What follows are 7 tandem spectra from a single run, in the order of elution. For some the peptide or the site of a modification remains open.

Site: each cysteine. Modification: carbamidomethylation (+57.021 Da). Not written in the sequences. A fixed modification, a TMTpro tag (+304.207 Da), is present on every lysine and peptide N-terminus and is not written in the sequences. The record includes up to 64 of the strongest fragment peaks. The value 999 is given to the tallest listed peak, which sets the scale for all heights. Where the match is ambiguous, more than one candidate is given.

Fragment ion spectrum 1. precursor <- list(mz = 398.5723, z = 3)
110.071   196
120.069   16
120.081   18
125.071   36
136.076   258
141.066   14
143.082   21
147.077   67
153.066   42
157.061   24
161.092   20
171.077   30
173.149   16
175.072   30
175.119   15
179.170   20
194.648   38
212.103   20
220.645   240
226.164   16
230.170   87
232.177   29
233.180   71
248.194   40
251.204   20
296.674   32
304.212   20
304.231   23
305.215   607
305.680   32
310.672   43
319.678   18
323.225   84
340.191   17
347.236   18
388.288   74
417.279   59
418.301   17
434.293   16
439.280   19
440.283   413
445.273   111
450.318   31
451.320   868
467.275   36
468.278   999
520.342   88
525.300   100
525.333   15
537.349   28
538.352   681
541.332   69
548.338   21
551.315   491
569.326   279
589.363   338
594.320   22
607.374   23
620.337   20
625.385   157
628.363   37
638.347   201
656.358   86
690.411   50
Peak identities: -
Possible peptides: none found

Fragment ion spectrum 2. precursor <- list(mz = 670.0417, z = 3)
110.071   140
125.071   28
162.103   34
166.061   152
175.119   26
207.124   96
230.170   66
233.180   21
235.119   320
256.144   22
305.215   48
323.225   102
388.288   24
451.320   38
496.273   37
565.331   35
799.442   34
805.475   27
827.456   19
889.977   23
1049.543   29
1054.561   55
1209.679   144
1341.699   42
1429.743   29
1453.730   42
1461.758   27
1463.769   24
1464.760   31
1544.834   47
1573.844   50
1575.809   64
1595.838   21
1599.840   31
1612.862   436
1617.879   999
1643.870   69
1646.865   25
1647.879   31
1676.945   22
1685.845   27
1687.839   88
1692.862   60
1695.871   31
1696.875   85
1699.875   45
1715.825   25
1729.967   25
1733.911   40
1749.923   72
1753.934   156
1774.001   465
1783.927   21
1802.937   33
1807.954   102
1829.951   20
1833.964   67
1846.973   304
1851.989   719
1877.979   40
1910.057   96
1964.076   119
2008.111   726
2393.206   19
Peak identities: -
Possible peptides: none found

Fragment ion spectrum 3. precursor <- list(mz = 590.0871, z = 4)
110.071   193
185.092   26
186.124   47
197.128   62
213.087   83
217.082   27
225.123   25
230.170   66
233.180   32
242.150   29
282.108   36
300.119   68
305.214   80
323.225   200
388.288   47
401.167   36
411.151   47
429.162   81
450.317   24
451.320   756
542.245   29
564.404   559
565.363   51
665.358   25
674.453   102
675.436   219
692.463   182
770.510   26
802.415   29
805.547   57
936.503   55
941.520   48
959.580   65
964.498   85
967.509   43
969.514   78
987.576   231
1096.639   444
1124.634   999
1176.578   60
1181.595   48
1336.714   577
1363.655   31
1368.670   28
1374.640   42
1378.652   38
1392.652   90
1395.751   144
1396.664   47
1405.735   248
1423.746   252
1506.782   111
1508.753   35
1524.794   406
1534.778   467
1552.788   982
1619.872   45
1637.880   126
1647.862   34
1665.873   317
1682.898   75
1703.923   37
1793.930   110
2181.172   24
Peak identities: -
Possible peptides: unassigned

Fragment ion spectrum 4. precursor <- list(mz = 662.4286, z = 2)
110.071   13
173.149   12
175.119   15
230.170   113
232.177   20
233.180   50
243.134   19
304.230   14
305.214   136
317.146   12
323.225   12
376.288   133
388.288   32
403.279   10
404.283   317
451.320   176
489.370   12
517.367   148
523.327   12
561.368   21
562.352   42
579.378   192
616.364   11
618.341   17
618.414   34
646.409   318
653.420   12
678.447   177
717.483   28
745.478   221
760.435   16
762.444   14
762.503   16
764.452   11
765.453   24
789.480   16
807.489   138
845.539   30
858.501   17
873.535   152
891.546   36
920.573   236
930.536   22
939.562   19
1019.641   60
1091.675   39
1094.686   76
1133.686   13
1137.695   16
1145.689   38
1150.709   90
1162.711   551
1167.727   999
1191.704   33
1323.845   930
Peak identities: -
Possible peptides: not identified

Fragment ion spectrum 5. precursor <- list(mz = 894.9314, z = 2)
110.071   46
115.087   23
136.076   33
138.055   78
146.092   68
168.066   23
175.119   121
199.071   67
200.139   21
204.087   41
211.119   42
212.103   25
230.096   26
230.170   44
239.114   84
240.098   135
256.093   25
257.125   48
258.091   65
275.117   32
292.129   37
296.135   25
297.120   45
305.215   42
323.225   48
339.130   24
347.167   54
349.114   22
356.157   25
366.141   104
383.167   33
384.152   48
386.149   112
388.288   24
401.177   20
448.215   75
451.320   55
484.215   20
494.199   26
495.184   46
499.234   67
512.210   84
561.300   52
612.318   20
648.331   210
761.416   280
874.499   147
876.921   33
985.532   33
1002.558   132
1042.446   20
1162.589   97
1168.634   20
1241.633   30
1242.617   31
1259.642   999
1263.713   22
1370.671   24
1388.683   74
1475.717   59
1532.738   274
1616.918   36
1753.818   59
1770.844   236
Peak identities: -
Possible peptides: none found

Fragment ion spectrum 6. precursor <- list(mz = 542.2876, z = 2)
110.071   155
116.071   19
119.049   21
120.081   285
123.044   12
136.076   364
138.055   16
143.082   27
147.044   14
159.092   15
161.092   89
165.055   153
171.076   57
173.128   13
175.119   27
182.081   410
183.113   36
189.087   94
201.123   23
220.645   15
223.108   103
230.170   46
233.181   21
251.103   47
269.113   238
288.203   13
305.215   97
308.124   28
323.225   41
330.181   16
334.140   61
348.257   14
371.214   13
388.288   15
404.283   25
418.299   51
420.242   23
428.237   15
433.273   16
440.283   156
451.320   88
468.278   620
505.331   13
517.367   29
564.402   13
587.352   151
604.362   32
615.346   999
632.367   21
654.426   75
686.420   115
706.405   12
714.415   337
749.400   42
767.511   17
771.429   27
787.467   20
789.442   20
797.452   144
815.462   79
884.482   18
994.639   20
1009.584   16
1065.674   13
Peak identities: -
Possible peptides: not identified

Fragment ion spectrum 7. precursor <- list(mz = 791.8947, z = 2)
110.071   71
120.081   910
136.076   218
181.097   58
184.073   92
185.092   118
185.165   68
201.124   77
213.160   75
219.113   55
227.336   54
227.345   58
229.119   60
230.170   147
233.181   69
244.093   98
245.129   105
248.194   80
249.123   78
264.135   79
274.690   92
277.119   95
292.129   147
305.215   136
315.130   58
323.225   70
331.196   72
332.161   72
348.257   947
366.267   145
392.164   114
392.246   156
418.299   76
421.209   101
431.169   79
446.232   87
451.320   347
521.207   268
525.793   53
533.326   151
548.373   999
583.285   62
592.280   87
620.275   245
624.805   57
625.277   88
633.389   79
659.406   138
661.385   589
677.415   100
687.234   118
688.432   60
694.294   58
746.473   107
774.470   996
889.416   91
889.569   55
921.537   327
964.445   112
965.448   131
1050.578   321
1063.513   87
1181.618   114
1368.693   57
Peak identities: -
Possible peptides: not identified
A peptide near this m/z would explain some peaks: LDQLFEMADQYQYQVVLVEPK/4 at m/z 791.93, with y1 at 451.320 | b2 at 533.326 | y2 at 548.373 | b3 at 661.385 | y3 at 677.415 | b4 at 774.470 | y5 at 889.569 | b5 at 921.537 | b6 at 1050.578 | b7 at 1181.618

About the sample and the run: Species sampled: Rattus norvegicus. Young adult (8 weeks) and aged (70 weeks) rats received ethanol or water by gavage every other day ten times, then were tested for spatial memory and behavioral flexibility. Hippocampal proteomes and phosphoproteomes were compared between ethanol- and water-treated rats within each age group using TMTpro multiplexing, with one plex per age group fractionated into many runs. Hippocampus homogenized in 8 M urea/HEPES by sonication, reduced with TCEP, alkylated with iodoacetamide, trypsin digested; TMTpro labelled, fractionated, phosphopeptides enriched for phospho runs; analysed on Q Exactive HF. Proteins were subjected to digestion with trypsin. Instrument | Q Exactive HF.